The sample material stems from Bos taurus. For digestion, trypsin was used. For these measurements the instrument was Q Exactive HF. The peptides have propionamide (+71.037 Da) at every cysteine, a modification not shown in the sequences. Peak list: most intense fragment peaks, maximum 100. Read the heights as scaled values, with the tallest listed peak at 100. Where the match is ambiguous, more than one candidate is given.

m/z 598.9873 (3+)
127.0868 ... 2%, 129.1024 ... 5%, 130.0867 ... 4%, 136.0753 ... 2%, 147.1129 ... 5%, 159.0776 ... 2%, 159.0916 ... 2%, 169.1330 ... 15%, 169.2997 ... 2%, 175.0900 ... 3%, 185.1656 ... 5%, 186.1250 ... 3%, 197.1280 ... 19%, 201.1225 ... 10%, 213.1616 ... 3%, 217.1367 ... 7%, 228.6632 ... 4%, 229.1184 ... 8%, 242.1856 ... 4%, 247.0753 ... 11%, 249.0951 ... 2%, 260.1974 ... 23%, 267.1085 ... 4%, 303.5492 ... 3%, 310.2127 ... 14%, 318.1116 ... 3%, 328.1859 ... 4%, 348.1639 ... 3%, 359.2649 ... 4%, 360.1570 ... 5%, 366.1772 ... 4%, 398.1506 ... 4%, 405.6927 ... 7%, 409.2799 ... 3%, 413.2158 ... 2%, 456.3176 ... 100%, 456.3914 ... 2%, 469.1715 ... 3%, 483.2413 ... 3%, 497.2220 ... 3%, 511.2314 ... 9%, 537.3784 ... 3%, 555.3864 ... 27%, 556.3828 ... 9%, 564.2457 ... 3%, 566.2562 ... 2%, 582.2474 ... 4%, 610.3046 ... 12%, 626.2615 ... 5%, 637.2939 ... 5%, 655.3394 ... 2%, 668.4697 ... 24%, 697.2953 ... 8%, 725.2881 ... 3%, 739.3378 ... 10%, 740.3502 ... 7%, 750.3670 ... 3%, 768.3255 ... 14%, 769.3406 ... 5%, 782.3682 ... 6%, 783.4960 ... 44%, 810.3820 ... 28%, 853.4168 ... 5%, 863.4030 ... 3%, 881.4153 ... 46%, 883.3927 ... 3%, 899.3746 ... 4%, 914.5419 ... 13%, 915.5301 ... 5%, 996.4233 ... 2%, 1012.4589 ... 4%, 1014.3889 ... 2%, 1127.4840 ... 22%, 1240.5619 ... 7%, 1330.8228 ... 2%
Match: IMEHVEAAMDLVPVLK
Estimated probability: 99%
Alternative assignments: nothing close
Mods: none; Monoisotopic mass: 1793.9420 Da; Bonds covered: 12 of 15; Observed mass: 1793.940 Da; Order taken from the database: I1-H4
Assigned peaks: [(456.3176, "y4"), (881.4153, "b8"), (783.4960, "y7"), (810.3820, "b7"), (555.3864, "y5"), (668.4697, "y6"), (260.1974, "y2"), (1127.4840, "b10"), (197.1280, "internal-VP"), (169.1330, "internal-VP-CO"), (310.2127, "internal-LVP"), (914.5419, "y8"), (610.3046, "b5"), (247.0753, "internal-MD"), (739.3378, "b6"), (201.1225, "internal-VE-CO"), (511.2314, "b4"), (229.1184, "internal-VE"), (405.6927, "b7^2+"), (1240.5619, "b11"), (217.1367, "a2"), (147.1129, "y1"), (129.1024, "y1-H2O"), (853.4168, "a8"), (185.1656, "internal-LV-CO"), (360.1570, "internal-MDL"), (366.1772, "internal-EHV"), (130.0867, "y1-NH3"), (328.1859, "internal-DLV"), (242.1856, "y2-H2O"), (359.2649, "y3"), (228.6632, "y4^2+"), (267.1085, "internal-EH"), (1012.4589, "b9"), (398.1506, "internal-MEH"), (409.2799, "internal-LVPV"), (348.1639, "internal-EHV-H2O"), (564.2457, "b10^2+"), (318.1116, "internal-AMD"), (863.4030, "b8-H2O"), (213.1616, "internal-LV"), (483.2413, "a4")]